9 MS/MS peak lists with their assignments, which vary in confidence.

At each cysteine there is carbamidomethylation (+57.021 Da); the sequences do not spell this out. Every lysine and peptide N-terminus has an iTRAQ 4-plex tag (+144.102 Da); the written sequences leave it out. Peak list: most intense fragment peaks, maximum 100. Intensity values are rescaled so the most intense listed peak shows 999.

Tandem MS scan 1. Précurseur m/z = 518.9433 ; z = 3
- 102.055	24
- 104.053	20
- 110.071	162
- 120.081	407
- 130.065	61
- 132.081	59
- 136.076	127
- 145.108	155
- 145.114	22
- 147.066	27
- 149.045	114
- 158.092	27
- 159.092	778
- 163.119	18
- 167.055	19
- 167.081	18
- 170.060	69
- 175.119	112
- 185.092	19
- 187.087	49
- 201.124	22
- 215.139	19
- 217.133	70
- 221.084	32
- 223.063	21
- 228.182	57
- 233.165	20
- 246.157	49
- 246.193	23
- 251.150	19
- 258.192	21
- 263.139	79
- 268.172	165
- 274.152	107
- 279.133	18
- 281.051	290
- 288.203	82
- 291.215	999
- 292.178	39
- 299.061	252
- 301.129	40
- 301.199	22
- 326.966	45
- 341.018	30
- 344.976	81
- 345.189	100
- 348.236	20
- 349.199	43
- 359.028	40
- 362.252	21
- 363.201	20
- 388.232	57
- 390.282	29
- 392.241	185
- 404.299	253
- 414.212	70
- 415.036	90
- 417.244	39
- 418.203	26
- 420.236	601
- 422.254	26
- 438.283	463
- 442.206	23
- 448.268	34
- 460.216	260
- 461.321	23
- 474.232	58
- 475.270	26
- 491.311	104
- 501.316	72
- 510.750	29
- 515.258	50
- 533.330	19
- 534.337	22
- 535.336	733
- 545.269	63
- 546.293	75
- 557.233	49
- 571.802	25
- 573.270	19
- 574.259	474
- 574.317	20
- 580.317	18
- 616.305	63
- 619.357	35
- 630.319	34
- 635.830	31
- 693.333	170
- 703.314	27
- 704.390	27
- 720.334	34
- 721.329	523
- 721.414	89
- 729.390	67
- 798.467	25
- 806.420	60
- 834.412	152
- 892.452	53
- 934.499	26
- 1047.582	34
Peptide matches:
  EAN(+0.98)NFLWPFK, almost certain, 98%
Share of listed intensity explained: 55%
Species: Mus musculus
Neutral mass: 1553.808 Da
Residues the ladder does not order: none
Ions assigned:
  102.055 Imm-E
  120.081 Imm-F
  145.108 intact tag
  159.092 Imm-W
  246.157 a1
  268.172 y3(2+)
  274.152 b1
  291.215 y1
  345.189 b2
  438.283 y2
  442.206 b3-H2O
  460.216 b3
  535.336 y3
  557.233 b4-NH3
  574.259 b4
  693.333 a5
  703.314 b5-H2O
  704.390 y4-NH3
  721.329 b5
  721.414 y4
  806.420 a6
  834.412 b6

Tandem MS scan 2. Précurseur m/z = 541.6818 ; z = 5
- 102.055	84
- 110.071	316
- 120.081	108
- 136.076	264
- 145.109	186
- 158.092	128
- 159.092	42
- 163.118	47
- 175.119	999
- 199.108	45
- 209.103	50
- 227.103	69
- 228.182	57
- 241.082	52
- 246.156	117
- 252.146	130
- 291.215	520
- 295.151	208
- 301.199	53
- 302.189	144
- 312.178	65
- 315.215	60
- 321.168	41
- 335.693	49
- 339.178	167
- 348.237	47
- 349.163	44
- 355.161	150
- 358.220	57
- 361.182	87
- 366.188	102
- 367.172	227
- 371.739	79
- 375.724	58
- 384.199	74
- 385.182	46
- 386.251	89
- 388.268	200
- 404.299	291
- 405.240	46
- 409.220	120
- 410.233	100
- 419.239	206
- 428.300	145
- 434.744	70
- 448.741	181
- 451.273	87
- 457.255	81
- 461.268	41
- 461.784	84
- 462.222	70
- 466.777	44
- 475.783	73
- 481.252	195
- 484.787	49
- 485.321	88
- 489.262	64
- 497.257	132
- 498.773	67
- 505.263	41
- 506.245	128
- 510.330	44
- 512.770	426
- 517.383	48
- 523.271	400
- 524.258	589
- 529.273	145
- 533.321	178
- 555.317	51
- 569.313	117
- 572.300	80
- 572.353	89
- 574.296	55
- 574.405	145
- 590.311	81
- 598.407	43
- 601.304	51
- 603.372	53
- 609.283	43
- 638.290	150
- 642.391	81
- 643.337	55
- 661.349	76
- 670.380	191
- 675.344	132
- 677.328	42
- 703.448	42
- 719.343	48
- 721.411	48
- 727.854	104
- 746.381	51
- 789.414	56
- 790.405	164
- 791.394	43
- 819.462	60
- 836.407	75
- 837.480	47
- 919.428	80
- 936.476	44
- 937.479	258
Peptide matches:
  QLFHPEQLITGKEDAAN(+0.98)NYAR, more likely than not, 80%
  QLFHPEQLITGKEDAANN(+0.98)YAR, less likely, 15%
Neutral mass: 2703.373 Da
Ions assigned (top candidate):
  102.055 Imm-E
  110.071 Imm-H
  120.081 Imm-F
  136.076 Imm-Y
  145.109 intact tag
  158.092 y1-NH3
  175.119 y1
  246.156 y2
  335.693 b4(2+)
  355.161 int(PEQ)
  386.251 b2
  409.220 y3
  448.741 b6(2+)
  512.770 b7(2+)
  533.321 b3
  569.313 b8(2+)
  574.296 int(GKED)
  638.290 y5
  670.380 b4
  677.328 y11(2+)
  719.343 y12-NH3(2+)
  727.854 y12(2+)

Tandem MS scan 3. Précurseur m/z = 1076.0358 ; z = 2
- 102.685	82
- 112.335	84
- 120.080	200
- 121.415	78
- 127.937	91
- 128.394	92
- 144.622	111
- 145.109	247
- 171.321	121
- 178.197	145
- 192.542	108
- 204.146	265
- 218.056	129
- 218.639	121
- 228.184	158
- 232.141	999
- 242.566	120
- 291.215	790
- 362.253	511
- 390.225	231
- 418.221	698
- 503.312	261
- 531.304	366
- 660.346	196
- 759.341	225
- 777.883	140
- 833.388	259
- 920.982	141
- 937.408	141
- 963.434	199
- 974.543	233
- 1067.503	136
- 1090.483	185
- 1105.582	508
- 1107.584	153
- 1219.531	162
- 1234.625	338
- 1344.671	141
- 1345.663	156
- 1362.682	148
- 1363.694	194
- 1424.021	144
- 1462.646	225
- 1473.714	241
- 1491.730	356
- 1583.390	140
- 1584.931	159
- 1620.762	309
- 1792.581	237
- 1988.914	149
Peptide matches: unidentified
Neutral mass: 2150.057 Da

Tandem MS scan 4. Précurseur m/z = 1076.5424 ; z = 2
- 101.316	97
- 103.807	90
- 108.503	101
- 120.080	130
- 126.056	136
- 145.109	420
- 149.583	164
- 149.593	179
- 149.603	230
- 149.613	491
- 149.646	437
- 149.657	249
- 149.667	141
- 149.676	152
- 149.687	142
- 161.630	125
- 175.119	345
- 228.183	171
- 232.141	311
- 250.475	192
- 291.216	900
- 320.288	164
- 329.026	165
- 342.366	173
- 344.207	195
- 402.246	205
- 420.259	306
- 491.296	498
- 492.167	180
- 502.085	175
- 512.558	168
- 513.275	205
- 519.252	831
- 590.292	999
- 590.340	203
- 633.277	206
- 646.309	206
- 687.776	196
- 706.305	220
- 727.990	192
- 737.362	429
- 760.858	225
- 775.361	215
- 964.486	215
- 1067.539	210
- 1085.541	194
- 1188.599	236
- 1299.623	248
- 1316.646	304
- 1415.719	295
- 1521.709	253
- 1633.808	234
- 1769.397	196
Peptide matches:
  STGEAFVQFASQEIAEK, carrying a sodium ion in place of a proton (+21.982 Da) at an undetermined site, highly likely, 90%
Neutral mass: 2151.070 Da
Ions assigned:
  120.080 Imm-F
  145.109 intact tag
  232.141 b1
  291.216 y1
  402.246 y2-H2O
  420.259 y2
  491.296 y3
  519.252 b4
  590.292 b5
  737.362 b6
  964.486 b8
  1067.539 p-H2O(2+)
  1188.599 y9
  1299.623 y10-NH3
  1316.646 y10
  1415.719 y11
  1633.808 y13

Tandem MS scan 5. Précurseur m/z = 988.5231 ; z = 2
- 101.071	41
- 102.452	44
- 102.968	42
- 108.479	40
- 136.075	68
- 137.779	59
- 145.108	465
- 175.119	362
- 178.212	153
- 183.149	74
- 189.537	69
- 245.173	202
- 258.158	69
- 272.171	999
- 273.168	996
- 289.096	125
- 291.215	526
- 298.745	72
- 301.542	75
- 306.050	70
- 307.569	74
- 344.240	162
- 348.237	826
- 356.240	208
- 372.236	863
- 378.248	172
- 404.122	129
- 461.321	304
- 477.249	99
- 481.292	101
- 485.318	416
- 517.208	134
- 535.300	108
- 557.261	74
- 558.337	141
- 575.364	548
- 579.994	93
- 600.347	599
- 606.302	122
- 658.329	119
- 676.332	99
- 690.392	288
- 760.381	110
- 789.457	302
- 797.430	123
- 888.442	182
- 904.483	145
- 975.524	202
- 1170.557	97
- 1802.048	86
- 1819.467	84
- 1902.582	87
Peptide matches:
  QVIDCQLADVN(+0.98)NLGK, almost certain, 99%
Share of listed intensity explained: 67%
Species: Mus musculus
Neutral mass: 1975.032 Da
Residues the ladder does not order: none
Ions assigned:
  101.071 Imm-Q
  145.108 intact tag
  245.173 a1
  273.168 b1
  289.096 int(CQ)
  291.215 y1
  344.240 a2
  348.237 y2
  372.236 b2
  404.122 int(DCQ)
  461.321 y3
  485.318 b3
  517.208 int(IDCQ)
  558.337 y4-NH3
  575.364 y4
  600.347 b4
  690.392 y5
  760.381 b5
  789.457 y6
  888.442 b6
  904.483 y7
  975.524 y8
  1170.557 b9-NH3

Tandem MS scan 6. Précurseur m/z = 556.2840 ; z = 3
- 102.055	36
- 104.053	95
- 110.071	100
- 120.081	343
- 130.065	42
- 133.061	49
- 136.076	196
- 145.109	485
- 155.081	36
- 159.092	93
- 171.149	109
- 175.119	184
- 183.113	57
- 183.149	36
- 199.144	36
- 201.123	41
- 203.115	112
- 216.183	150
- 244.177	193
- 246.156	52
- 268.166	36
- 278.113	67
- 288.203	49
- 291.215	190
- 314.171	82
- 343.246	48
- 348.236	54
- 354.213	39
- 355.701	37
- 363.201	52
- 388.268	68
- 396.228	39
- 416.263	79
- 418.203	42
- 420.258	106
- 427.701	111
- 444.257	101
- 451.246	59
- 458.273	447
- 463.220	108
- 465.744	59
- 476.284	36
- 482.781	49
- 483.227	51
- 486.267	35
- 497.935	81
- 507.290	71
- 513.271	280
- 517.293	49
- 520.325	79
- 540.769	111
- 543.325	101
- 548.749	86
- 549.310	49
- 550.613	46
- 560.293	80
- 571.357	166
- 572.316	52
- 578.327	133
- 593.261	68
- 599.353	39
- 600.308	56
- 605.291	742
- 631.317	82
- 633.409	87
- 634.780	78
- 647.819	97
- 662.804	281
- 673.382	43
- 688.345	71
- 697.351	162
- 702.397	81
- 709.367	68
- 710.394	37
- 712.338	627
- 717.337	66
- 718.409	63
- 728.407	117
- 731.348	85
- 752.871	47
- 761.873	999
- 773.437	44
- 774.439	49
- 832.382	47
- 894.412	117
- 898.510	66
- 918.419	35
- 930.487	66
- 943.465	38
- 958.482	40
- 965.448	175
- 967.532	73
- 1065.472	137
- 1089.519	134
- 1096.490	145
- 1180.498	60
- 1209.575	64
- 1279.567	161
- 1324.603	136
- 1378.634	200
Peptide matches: not identified
Neutral mass: 1665.830 Da

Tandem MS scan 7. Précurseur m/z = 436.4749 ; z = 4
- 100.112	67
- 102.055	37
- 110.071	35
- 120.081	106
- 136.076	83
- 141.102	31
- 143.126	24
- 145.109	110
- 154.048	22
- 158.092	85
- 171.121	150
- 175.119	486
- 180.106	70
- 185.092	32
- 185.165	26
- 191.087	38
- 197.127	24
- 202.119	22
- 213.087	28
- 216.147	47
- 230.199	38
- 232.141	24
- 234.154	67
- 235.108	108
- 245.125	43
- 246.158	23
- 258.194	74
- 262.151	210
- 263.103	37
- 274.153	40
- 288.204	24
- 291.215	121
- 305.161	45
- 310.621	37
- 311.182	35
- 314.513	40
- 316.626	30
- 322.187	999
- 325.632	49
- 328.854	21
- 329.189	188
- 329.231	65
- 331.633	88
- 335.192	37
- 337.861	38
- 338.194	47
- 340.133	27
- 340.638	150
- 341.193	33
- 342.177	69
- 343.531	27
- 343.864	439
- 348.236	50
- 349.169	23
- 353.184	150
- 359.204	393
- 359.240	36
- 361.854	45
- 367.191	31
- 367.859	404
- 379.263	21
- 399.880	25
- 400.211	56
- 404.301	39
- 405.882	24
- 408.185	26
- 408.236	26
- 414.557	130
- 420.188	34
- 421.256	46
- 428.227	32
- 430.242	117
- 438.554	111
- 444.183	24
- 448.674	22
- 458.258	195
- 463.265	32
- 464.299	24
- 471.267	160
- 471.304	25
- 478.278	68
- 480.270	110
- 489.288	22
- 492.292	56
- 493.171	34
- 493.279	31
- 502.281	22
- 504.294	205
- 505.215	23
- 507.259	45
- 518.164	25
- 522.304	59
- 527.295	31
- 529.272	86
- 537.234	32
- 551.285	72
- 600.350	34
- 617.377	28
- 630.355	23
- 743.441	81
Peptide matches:
  LYTLVLTDPDAPSR with a calcium ion in place of two protons (+37.947 Da) (unlocalised), highly likely, 90%
Species: Mus musculus
Neutral mass: 1741.870 Da
Ions assigned:
  136.076 Imm-Y
  145.109 intact tag
  158.092 y1-NH3
  175.119 y1
  180.106 y3(2+)
  230.199 a1
  245.125 y2-NH3
  258.194 b1
  262.151 y2
  331.633 y6-H2O(2+)
  340.638 y6(2+)
  341.193 y3-H2O
  342.177 y3-NH3
  359.204 y3
  421.256 b2
  430.242 y4
  448.674 y8(2+)
  504.294 b3-H2O
  505.215 y9(2+)
  522.304 b3
  617.377 b4-H2O

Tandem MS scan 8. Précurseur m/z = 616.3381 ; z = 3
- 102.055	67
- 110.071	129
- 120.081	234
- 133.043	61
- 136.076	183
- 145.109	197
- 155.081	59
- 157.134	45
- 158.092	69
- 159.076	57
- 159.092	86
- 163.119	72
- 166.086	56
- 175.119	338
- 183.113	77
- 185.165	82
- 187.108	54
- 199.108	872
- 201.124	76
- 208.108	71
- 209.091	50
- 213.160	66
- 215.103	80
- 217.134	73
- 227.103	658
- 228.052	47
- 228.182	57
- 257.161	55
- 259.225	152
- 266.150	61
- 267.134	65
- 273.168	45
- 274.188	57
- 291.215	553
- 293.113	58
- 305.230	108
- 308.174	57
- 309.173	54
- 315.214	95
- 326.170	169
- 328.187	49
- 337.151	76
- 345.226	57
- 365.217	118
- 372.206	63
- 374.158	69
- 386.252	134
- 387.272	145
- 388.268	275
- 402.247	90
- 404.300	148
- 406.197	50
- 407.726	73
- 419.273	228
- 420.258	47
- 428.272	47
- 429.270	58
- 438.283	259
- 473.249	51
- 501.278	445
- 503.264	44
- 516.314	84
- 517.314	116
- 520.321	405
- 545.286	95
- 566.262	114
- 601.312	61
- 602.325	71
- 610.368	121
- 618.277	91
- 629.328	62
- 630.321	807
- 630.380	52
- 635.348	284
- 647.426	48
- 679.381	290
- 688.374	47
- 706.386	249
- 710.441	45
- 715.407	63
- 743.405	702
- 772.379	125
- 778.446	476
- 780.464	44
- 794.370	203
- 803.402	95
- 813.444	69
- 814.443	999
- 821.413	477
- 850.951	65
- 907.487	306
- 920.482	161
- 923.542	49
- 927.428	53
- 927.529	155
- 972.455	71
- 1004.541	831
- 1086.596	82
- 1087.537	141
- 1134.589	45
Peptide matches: unidentified
Neutral mass: 1845.992 Da

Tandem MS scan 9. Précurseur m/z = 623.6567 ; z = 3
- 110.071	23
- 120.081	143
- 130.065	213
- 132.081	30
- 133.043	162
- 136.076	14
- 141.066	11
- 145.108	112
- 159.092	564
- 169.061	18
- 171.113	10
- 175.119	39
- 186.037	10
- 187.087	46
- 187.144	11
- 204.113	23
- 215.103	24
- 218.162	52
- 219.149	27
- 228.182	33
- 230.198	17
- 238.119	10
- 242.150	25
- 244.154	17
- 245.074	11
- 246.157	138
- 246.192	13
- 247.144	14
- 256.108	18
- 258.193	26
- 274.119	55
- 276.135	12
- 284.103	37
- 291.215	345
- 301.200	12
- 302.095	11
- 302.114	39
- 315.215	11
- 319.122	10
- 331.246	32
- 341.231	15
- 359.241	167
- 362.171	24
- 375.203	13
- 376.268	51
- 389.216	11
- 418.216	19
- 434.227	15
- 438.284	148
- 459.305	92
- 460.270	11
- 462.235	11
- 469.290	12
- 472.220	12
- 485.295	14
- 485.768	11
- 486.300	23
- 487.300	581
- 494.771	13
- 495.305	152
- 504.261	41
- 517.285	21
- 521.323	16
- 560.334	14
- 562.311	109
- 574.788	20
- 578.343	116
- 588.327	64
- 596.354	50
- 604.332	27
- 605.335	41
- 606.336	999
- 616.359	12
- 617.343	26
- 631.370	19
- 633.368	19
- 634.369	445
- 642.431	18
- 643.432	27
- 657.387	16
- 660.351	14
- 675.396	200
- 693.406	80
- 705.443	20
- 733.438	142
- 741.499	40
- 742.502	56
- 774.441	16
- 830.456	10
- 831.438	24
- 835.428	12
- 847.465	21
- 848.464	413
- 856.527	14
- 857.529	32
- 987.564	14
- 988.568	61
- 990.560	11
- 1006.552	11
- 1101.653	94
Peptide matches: unidentified
Neutral mass: 1867.948 Da

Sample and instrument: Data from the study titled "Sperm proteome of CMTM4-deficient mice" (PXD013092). Derived from Mus musculus. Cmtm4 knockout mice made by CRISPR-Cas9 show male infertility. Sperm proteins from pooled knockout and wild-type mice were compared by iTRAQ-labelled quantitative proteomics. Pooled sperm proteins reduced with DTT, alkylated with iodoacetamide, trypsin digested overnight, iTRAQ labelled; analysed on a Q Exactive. Conditions of this sample: material: sperm; itraq mix: Cmtm4 knockout and wild type. The protein sample was treated with trypsin for digestion. Data acquired on Q Exactive.